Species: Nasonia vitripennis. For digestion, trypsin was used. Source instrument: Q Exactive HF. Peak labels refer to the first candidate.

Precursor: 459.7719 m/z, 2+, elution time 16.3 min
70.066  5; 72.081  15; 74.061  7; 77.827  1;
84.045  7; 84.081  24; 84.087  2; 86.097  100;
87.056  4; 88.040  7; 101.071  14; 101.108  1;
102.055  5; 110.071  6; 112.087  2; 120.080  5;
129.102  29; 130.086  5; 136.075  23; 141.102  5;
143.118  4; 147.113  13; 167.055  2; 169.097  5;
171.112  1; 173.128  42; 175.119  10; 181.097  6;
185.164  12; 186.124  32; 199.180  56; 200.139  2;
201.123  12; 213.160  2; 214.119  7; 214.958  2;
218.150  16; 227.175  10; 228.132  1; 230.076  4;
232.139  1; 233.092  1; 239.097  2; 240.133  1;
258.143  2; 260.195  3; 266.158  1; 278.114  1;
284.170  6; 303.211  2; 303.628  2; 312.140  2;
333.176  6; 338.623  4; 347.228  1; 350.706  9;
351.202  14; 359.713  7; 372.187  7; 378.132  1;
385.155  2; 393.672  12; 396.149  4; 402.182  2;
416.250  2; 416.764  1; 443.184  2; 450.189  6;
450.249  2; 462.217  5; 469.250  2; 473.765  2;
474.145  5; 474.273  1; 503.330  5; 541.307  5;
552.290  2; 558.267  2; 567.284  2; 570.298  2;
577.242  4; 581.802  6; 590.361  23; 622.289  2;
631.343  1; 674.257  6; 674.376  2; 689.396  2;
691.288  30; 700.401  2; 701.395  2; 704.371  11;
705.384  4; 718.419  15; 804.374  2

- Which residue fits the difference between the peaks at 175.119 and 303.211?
  Observed difference: 128.092. Matching residue: lysine (K). Residue mass: 128.095.

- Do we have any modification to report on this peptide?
  Negative.

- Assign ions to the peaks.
  175.119 (y1+ +R), 303.211 (y2+ +K), 503.330 (y4+ +SL), 590.361 (y5+ +S), 718.419 (y6+ +Q), 359.713 (y6++), 416.250 (y7++ +L), 201.123 (b2+ +SL), 701.395 (y6-NH3+), 350.706 (y6-H2O++), 351.202 (y6-NH3++), 173.128 (a2+), 84.045 (imm(Q-NH3)), 84.081 (imm(K-NH3)), 86.097 (imm(L/I)), 101.071 (imm(Q)), 101.108 (imm(K)), 112.087 (imm(R-NH3))

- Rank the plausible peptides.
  {"SLQSSLKR": 0.99}